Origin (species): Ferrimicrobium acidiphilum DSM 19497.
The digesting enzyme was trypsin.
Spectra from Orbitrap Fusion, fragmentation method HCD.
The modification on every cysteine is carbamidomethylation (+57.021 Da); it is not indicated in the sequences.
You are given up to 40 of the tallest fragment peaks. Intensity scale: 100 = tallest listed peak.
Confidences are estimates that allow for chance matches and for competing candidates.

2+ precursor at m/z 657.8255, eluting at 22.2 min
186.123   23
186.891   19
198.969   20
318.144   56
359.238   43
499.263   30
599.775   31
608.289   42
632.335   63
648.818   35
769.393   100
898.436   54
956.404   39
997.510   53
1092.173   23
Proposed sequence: VW[Dioxidation]VEHASDIAR
Chance of being right: 90%
Next best: none
Modified residues: dioxidation on W2; Molecular formula: C57H87N17O19; Calculated monoisotopic mass: 1313.6364 Da; Precursor mass error: +0.0 ppm; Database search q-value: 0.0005; Source protein: Succinate--CoA ligase [ADP-forming] subunit beta (sucC, A0A0D8FTE7); Location: 88-98; Observed mass: 1313.636 Da; Residues the ladder does not order: A6-D8, I9-R11
Explained peaks:
318.144  b2
359.238  y3
599.775  y10-NH3++
608.289  y10++
632.335  y6
648.818  precursor-H2O++
769.393  y7
898.436  y8
956.404  b8
997.510  y9